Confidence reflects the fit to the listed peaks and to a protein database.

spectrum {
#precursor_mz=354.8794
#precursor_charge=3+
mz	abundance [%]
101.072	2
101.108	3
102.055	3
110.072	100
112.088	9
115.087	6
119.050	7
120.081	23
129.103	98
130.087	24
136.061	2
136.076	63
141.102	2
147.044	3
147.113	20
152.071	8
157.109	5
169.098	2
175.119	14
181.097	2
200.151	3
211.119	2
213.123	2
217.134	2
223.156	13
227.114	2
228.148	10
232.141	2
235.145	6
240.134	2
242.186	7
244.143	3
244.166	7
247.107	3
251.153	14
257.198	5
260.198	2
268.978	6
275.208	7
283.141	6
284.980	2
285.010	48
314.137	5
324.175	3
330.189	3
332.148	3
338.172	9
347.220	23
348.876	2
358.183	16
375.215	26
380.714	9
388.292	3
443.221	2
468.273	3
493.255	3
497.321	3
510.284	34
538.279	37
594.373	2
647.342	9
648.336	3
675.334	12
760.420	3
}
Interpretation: RAFYHLKK, 0.99
PTMs: none | Monoisotopic mass: 1061.6134 Da | Error: +2.8 ppm | Taxon: Neurospora crassa | Neutral mass: 1061.616 Da | Order not shown by the fragments: R1-A2
What each peak is: 110.07: Imm-H | 129.10: y1-H2O | 136.08: Imm-Y | 538.28: b4 | 510.28: a4 | 375.22: b3 | 130.09: y1-NH3 | 120.08: Imm-F | 347.22: a3 | 147.11: y1 | 251.15: internal-HL | 223.16: internal-HL-CO | 675.33: b5 | 228.15: b2 | 112.09: Imm-R-NH3 | 647.34: a5 | 338.17: b5^2 | 275.21: y2 | 242.19: internal-LK | 257.20: y2-H2O | 200.15: a2 | 101.11: Imm-K | 388.29: y3 | 211.12: b2-NH3 | 348.88: prec-H2O^3

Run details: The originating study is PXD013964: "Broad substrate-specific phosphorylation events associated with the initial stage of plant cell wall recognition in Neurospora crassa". The specimen is from Neurospora crassa. Sample details: strain: FGSC 2489; genotype: wild type; medium: Vogel's salts, pre-grown on 2% sucrose; treatment: cellobiose; dose: 0.5%; time: 2 minute. Digestion enzyme: trypsin. Data acquired on Q Exactive.